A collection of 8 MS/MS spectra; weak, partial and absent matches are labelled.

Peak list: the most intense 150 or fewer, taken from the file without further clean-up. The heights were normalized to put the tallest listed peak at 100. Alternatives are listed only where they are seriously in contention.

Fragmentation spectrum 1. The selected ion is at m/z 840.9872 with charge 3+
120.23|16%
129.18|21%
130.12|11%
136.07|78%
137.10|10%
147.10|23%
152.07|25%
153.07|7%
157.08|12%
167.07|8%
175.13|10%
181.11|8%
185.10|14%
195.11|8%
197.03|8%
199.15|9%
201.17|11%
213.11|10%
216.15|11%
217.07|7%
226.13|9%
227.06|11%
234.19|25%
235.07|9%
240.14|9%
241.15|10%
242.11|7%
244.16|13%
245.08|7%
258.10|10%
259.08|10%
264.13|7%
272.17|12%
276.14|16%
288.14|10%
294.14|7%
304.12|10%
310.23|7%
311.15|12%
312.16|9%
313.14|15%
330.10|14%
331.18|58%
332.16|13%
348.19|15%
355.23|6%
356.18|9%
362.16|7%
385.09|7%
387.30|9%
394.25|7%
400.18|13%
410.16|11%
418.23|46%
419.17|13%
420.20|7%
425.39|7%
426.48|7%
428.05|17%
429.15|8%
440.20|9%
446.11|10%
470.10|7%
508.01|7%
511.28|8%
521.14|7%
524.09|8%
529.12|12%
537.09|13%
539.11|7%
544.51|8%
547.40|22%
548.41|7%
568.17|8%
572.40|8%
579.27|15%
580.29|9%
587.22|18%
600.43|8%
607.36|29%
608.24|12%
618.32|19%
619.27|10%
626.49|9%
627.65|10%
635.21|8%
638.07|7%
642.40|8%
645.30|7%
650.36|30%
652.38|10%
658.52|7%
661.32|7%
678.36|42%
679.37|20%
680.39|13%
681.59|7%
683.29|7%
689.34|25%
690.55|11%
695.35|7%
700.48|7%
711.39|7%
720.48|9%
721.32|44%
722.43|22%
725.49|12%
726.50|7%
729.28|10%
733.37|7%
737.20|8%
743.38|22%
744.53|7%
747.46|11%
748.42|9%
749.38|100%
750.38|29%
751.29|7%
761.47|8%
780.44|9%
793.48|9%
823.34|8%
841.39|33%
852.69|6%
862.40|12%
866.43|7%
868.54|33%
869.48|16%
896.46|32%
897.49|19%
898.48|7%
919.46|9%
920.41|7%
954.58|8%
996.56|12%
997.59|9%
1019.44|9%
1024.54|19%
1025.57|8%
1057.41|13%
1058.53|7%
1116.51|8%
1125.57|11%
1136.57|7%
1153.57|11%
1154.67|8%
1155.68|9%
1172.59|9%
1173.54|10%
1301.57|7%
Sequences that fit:
#1 RTEGYAAFQEDS[Phospho]S[Phospho]GDEAESPSK (very high, 99%)
Modifications: phosphorylation on S12 and phosphorylation on S13 | Protein match: RalA-binding protein 1 (Ralbp1, Q62172) | Protein's organism: Mus musculus
Marked peaks: y1 at 147.10; y2 at 234.19; y3 at 331.18; y4 at 418.23; y5 at 547.40; y6 at 618.32; y7 at 747.46; y8 at 862.40; y9 at 919.46; b2 at 258.10; b3 at 387.30; b5 at 607.36; b6 at 678.36; b8 at 896.46; b9 at 1024.54; b10 at 1153.57; y2-H2O at 216.15; y13-H3PO4 2+ at 700.48; b2-H2O at 240.14; b2-NH3 at 241.15; b6-NH3 at 661.32; b10-NH3 at 1136.57; a6 at 650.36; a9 at 996.56; a10 at 1125.57; a1 or y1-H2O at 129.18; b7 or y13 2+ at 749.38; imm F at 120.23; imm Y at 136.07; y4 isotope at 419.17; y5 isotope at 548.41; b5 isotope at 608.24; b6 isotope at 679.37; b8 isotope at 897.49; b9 isotope at 1025.57; b10 isotope at 1154.67

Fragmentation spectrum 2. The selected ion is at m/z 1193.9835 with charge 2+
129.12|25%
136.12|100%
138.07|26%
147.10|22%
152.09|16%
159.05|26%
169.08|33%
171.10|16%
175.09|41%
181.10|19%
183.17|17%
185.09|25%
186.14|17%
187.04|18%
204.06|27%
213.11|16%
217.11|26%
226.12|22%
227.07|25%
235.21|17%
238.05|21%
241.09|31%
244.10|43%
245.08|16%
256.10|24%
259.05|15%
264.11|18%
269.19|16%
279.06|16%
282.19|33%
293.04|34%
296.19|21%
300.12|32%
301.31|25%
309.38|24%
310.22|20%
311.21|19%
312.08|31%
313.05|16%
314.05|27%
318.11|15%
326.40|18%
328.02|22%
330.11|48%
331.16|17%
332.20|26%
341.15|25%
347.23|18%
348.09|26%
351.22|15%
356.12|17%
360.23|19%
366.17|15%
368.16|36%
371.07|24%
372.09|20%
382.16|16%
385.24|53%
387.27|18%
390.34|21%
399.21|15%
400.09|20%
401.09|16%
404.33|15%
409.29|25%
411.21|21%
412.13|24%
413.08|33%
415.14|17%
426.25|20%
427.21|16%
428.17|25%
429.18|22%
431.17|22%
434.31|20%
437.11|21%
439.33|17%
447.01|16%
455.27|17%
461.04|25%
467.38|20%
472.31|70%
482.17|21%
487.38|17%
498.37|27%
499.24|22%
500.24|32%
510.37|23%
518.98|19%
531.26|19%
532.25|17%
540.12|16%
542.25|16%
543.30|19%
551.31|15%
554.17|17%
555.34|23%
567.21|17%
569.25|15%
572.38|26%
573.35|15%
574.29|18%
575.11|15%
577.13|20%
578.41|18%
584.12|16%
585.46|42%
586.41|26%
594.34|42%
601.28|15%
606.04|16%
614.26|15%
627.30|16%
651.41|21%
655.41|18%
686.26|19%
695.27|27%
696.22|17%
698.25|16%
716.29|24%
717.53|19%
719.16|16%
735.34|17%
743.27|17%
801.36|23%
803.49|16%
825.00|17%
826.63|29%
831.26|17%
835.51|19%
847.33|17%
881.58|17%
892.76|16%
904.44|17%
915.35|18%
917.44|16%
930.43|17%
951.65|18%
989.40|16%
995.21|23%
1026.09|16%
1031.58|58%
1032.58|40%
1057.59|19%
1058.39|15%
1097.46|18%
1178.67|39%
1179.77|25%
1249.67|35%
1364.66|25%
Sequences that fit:
#1 S[Phospho]TEES[Phospho]LSEDAFTESELSPIR (very low, 35%)
#2 S[Phospho]TEESLS[Phospho]EDAFTESELSPIR (very low, 20%)
#3 ST[Phospho]EES[Phospho]LSEDAFTESELSPIR (very low, 20%)
#4 ST[Phospho]EESLS[Phospho]EDAFTESELSPIR (very low, 15%)
Same sequence; the site is what is uncertain.
Protein match: Oxidation resistance protein 1 (Oxr1, Q4KMM3) | Protein's organism: Mus musculus
Marked peaks (best match): y1 at 175.09; y3 at 385.24; y4 at 472.31; y5 at 585.46; y8 at 930.43; y9 at 1031.58; y10 at 1178.67; y11 at 1249.67; y12 at 1364.66; b2 at 269.19; y4-NH3 at 455.27; b2-H3PO4 at 171.10; b3-H3PO4 at 300.12; a2 at 241.09; y9 isotope at 1032.58; y10 isotope at 1179.77

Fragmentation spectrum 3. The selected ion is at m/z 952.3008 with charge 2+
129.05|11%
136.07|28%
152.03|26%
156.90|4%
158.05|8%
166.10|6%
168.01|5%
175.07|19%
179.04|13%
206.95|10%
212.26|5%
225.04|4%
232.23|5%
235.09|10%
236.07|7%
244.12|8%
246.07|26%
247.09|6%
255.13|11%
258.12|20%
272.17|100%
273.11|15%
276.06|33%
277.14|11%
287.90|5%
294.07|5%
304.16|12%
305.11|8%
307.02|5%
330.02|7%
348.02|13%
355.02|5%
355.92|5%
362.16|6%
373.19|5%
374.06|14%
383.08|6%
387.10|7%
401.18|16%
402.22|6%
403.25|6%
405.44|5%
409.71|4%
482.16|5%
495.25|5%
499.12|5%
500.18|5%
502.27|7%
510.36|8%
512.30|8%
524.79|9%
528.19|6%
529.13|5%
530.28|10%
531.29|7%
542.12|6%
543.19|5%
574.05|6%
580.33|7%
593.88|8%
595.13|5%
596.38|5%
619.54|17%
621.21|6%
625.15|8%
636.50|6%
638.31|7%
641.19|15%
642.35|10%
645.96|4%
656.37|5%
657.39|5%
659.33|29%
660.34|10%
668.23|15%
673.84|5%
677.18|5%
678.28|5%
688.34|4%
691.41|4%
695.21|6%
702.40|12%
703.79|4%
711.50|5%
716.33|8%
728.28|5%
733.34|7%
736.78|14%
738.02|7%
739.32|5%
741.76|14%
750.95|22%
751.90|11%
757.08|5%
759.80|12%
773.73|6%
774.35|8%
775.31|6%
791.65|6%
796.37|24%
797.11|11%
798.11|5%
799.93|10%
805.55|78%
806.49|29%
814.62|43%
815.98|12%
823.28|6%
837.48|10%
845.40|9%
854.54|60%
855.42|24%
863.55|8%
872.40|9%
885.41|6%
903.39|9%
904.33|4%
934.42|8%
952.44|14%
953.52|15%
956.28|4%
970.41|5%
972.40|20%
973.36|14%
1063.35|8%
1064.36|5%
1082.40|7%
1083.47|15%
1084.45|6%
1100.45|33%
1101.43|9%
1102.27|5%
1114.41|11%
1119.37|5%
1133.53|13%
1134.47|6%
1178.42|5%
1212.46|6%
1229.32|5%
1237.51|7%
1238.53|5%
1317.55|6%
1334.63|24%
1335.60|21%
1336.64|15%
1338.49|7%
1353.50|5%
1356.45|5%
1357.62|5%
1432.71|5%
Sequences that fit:
#1 HS[Phospho]S[Phospho]PHQS[Phospho]EDEEEPR (very high, 99%)
Modifications: phosphorylation on S2, phosphorylation on S3 and phosphorylation on S7 | Protein match: Glycogen [starch] synthase, muscle (Gys1, Q9Z1E4) | Protein's organism: Mus musculus
Marked peaks: y1 at 175.07; y2 at 272.17; y3 at 401.18; y4 at 530.28; y5 at 659.33; y6 at 774.35; y7 at 903.39; b2 at 305.11; y1-NH3 at 158.05; y2-NH3 at 255.13; y7-H2O at 885.41; y8-H3PO4 at 972.40; y9-H3PO4 at 1100.45; y10-H3PO4 at 1237.51; y10-H2O at 1317.55; y11-H3PO4 at 1334.63; b3-H3PO4 at 374.06; y10 2+ or y11-H3PO4 2+ at 668.23; y3 isotope at 402.22; y5 isotope at 660.34; y7 isotope at 904.33; y8-H3PO4 isotope at 973.36; y9-H3PO4 isotope at 1101.43; y10-H3PO4 isotope at 1238.53

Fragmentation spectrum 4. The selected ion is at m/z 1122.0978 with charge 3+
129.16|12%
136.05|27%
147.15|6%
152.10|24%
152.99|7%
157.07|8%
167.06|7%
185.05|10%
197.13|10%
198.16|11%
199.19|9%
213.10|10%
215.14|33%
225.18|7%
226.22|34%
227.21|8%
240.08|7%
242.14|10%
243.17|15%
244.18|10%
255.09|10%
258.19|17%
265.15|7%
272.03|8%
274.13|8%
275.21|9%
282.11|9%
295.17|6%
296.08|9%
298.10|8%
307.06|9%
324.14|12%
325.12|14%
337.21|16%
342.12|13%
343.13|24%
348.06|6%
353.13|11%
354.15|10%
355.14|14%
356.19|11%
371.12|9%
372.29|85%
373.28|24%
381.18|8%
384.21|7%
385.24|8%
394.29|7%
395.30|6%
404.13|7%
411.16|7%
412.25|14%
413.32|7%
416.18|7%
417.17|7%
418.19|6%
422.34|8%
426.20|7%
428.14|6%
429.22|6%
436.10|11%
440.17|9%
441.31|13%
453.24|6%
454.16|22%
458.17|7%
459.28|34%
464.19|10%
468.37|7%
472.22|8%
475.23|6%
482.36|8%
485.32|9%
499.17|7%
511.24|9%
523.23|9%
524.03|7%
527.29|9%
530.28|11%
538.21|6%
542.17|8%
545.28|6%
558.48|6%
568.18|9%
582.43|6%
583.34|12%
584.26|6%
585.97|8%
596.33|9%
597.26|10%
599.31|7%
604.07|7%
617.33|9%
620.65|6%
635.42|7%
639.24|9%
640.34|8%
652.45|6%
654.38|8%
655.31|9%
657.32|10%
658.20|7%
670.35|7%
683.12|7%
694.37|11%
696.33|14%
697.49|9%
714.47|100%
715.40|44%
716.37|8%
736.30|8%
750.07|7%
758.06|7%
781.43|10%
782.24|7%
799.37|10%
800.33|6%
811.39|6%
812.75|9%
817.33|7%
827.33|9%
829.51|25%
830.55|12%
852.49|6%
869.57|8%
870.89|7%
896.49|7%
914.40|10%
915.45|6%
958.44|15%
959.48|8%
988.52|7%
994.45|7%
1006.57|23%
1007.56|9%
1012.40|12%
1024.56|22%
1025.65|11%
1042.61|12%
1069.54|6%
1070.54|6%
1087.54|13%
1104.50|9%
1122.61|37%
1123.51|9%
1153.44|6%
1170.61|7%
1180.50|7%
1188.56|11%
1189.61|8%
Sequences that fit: not identified

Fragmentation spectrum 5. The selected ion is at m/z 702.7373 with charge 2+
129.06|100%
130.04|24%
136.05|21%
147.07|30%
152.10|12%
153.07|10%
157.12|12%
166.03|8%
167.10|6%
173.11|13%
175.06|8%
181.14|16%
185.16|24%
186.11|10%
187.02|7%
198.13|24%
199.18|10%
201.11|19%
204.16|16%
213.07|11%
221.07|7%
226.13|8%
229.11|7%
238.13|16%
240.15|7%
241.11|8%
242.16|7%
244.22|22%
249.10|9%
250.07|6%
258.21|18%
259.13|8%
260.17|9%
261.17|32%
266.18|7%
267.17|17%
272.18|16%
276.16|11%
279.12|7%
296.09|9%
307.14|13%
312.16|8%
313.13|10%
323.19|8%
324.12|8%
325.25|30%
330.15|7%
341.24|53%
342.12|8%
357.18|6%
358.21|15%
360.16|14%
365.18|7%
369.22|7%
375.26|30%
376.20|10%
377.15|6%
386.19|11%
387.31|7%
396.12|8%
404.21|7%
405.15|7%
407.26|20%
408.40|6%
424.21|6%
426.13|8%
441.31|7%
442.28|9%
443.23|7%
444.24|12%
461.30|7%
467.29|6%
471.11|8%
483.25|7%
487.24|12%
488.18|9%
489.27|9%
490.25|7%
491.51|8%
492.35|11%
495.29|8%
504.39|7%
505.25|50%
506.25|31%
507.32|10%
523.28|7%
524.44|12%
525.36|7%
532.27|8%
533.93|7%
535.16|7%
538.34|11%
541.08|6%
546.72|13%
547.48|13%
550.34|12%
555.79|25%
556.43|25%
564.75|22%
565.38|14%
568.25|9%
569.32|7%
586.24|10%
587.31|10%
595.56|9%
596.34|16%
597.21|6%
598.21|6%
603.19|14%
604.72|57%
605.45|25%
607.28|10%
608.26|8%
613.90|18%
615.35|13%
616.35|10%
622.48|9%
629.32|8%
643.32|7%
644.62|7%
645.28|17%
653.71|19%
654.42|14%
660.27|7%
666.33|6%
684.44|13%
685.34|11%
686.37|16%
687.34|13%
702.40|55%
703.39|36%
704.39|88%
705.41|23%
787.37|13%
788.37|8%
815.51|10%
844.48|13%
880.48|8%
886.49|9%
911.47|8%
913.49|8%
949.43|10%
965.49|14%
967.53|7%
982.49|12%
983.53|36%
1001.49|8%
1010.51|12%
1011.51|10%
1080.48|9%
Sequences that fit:
#1 KS[Phospho]S[Phospho]GT[Phospho]PTMNGGK (high, 95%)
Modifications: phosphorylation on S2, phosphorylation on S3 and phosphorylation on T5 | Protein match: Fibroblast growth factor 12 (Fgf12, P61329) | Protein's organism: Mus musculus
Marked peaks: y1 at 147.07; y2 at 204.16; y3 at 261.17; y4 at 375.26; y6 at 607.28; b2 at 296.09; y1-H2O at 129.06; y4-H2O at 357.18; y4-NH3 at 358.21; y7-H2O at 686.37; y8-H3PO4 at 787.37; y9-H3PO4 at 844.48; b2-H3PO4 at 198.13; b2-NH3 at 279.12; b3-H3PO4 at 365.18; b5-H3PO4 at 603.19; y4 isotope at 376.20; y8-H3PO4 isotope at 788.37

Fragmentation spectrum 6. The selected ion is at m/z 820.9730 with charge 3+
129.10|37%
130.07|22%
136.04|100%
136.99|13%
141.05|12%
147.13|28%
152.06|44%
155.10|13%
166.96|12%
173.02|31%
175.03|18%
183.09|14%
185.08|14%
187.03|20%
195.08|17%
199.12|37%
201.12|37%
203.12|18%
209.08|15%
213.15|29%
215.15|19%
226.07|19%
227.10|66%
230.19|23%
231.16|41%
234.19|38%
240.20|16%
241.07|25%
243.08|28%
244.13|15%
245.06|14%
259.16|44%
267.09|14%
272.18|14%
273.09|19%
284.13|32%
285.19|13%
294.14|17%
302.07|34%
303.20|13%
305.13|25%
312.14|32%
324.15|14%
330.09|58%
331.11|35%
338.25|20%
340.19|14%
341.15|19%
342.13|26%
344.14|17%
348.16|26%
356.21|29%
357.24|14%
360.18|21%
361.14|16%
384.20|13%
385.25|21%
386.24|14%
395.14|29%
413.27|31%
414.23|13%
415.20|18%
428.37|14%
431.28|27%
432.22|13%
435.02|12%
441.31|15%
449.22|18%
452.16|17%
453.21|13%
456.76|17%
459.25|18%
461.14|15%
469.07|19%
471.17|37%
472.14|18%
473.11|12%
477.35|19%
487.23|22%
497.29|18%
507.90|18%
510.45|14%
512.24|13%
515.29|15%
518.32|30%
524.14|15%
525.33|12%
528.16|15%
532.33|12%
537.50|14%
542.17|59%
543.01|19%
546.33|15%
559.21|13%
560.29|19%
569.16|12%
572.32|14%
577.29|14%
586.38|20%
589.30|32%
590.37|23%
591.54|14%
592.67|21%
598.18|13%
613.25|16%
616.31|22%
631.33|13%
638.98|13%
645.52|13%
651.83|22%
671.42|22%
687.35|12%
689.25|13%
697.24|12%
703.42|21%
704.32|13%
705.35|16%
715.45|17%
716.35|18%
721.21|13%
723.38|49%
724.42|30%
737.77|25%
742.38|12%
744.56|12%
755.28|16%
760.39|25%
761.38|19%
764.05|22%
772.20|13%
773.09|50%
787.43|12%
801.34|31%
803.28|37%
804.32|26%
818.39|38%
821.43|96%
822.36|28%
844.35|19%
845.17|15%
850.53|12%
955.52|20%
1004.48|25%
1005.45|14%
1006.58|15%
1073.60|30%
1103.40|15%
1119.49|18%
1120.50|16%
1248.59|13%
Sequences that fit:
#1 AETEEAEEPEEDGEDNAS[Phospho]GSASK (moderate, 75%)
#2 AETEEAEEPEEDGEDNASGS[Phospho]ASK (very low, 20%)
Same sequence; the site is what is uncertain.
Protein match: Microtubule-associated protein 1B (Map1b, P14873) | Protein's organism: Mus musculus
Marked peaks (best match): y1 at 147.13; y2 at 234.19; y3 at 305.13; y5 at 449.22; y6 at 616.31; y7 at 687.35; y8 at 801.34; b2 at 201.12; b3 at 302.07; b5 at 560.29; b6 at 631.33; b7 at 760.39; b14 2+ at 773.09; y1-H2O at 129.10; y6-H3PO4 at 518.32; y7-H3PO4 at 589.30; y8-H3PO4 at 703.42; y9-H3PO4 at 818.39; b3-H2O at 284.13; b4-H2O at 413.27; a2 at 173.02; b4 or y5-H2O at 431.28

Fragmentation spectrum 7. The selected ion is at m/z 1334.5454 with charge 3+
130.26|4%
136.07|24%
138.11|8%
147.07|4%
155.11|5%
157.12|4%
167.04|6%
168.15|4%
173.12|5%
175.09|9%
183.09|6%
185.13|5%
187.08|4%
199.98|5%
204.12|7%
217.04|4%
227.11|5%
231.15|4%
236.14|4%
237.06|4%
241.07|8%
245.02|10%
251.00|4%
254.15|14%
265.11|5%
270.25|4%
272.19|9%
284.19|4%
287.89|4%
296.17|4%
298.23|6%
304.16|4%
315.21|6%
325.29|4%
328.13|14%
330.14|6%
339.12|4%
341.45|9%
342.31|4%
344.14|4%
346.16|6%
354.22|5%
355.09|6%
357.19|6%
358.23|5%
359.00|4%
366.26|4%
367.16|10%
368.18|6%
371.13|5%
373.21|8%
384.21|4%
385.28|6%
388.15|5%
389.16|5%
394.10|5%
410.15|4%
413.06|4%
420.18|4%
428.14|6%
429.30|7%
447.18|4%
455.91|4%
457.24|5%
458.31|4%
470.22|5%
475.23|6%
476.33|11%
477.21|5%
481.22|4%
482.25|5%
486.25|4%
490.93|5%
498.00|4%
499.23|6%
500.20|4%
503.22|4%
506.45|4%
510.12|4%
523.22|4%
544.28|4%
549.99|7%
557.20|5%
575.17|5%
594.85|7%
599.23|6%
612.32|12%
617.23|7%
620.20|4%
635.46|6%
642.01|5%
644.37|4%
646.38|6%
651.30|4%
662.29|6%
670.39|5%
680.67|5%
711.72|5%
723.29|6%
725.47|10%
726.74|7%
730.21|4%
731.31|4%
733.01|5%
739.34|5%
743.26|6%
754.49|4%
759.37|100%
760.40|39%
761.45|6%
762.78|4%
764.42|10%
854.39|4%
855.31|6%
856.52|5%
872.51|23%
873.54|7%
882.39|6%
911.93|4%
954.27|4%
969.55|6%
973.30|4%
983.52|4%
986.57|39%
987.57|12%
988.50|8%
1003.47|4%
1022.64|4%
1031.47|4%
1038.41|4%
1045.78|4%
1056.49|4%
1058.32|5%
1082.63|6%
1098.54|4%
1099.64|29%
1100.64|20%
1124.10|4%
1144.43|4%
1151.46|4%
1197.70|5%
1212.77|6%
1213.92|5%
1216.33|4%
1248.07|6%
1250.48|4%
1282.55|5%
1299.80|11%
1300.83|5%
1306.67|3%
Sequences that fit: no peptide assigned

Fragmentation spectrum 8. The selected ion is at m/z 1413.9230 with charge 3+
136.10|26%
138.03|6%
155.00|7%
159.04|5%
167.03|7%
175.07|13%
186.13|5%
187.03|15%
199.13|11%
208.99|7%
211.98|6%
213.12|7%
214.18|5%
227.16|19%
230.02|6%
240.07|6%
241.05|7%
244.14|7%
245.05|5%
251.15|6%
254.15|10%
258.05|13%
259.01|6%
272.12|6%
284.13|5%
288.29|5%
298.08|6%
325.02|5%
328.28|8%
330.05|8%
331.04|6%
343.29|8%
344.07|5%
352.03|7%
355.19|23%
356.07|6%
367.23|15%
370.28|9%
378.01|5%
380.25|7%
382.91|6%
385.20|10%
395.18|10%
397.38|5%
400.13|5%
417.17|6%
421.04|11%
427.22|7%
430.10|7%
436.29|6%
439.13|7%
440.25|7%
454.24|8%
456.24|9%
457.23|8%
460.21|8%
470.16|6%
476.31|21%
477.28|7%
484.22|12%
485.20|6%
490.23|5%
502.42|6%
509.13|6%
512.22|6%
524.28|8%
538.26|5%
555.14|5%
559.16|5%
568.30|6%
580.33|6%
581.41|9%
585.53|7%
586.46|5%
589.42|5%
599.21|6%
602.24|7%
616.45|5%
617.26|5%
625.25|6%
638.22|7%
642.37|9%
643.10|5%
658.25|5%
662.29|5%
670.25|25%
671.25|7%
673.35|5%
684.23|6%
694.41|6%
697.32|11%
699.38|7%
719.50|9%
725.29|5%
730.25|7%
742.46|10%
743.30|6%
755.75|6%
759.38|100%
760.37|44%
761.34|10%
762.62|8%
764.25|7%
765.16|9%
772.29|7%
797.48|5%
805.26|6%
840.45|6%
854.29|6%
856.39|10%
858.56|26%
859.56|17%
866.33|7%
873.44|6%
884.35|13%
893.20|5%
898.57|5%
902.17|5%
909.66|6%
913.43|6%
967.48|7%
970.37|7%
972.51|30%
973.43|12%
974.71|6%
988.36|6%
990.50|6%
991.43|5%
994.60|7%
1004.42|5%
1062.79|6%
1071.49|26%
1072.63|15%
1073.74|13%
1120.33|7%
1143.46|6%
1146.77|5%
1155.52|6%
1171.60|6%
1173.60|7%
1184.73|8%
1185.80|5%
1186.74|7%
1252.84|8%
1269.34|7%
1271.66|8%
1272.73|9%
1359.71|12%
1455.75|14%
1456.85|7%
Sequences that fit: no confident match

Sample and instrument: Biological source: Mus musculus. The experiment used Orbitrap Fusion Lumos as its mass spectrometer. The fragment scans are low resolution (about ±0.5 m/z).